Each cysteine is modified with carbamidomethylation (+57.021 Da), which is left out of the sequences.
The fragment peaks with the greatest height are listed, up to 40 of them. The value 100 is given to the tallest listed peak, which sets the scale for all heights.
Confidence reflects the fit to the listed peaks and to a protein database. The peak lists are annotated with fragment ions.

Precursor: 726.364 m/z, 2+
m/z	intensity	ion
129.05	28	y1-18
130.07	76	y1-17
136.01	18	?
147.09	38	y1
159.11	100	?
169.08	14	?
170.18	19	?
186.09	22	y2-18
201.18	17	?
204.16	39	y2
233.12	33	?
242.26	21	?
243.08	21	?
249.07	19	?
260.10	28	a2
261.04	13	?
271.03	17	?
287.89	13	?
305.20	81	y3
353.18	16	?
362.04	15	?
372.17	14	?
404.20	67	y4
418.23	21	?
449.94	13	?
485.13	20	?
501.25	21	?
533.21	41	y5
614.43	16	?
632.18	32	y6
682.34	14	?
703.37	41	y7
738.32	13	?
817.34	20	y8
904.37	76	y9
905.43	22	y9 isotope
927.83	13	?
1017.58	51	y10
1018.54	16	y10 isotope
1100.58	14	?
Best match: WTM[+15.9949]LSNAVEVTGK 0.99
Chemical formula: C63H102N16O21S | Theoretical neutral mass: 1450.7126 Da | Cleavages seen: 10 of 12 | Protein match: Alpha-1B-glycoprotein (A1bg, Q19LI2) | Protein positions: 114-126 | Observed mass: 1450.713 Da

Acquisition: Organism of origin: Mus musculus. The peptides result from digestion with trypsin. The fragment scans are low resolution (about ±0.5 m/z).